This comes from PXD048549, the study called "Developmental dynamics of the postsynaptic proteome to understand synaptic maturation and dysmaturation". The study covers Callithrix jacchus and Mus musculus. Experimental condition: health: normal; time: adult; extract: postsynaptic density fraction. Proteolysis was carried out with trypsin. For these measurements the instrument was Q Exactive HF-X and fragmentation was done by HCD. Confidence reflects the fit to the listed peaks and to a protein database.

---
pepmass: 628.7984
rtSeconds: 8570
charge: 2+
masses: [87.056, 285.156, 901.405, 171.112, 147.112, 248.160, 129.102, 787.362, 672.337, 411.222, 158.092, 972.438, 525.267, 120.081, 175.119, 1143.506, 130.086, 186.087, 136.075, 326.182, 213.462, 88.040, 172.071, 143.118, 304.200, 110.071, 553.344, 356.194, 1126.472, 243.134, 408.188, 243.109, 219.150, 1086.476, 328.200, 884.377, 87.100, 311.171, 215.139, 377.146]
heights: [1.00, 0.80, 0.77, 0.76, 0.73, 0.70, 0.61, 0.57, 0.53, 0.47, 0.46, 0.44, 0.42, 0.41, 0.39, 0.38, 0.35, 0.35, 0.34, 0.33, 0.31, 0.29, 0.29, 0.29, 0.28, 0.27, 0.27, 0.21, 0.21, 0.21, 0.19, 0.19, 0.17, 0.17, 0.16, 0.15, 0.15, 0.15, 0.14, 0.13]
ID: LGNANDFNYTK
Conf.: very high
Formula: C55H81N15O19; Monoisotopic mass: 1255.5833 Da; Cleavages seen: 10 of 10; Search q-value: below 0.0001; From protein: Unconventional myosin-Va (MYO5A, A0A8I3WWH3); Location: 279-289; Measured neutral mass: 1255.582 Da
Peaks accounted for: {"87.06": "Imm-N", "88.04": "Imm-D", "120.08": "Imm-F", "129.10": "y(1)-H2O", "130.09": "y(1)-NH3", "136.08": "Imm-Y", "143.12": "a(2)", "147.11": "y(1)", "158.09": "internal NA-CO", "171.11": "b(2)", "172.07": "internal GN", "186.09": "internal NA", "243.11": "internal GNA", "248.16": "y(2)", "285.16": "b(3)", "328.20": "a(4)", "356.19": "b(4)", "377.15": "internal NDF", "411.22": "y(3)", "525.27": "y(4)", "672.34": "y(5)", "787.36": "y(6)", "884.38": "y(7)-NH3", "901.41": "y(7)", "972.44": "y(8)", "1086.48": "y(9)", "1126.47": "y(10)-NH3", "1143.51": "y(10)"}